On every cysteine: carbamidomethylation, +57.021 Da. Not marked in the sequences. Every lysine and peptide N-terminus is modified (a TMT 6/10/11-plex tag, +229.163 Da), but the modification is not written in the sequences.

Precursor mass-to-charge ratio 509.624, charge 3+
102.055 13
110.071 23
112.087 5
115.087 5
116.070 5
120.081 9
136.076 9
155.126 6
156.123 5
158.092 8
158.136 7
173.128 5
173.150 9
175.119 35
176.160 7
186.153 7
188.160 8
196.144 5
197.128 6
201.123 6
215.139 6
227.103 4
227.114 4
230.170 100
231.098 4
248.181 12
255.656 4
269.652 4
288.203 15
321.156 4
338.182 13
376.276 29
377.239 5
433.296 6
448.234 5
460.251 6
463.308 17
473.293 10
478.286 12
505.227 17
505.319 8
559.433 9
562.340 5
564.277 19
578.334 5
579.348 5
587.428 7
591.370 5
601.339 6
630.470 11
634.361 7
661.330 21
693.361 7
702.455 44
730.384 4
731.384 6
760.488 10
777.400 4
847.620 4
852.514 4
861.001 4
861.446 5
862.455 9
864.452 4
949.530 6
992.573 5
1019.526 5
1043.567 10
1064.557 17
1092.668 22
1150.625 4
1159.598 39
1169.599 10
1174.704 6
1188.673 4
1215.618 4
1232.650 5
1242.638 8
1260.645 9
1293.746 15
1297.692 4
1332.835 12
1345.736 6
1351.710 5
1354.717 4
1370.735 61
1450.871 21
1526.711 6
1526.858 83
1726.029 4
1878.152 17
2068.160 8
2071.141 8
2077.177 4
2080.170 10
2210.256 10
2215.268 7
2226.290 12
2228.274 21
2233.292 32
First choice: FTISRDDSK
Match confidence: moderate
Other contenders: FTLSRDDSK - very low
Observed mass: 1525.850 Da
Annotation (top candidate): 112.087 -> imm. R-NH3, 120.081 -> imm. F, 230.170 -> intact tag, 338.182 -> y4-H2O^2+, 376.276 -> y1, 377.239 -> b1, 463.308 -> y2, 478.286 -> b2, 578.334 -> y3, 591.370 -> b3, 693.361 -> y4, 949.530 -> b6, 1064.557 -> b7, 1150.625 -> y8, 1526.858 -> parent

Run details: Derived from Homo sapiens. Recorded for this sample: material: esophageal biopsy; multiplexed: Barrett's esophagus, paired adjacent normal and non-Barrett's control biopsies. For digestion, trypsin was used. Recorded on Q Exactive HF-X. These are deconvoluted peaks, so an ion of higher charge, the precursor included, can appear at its 1+ m/z.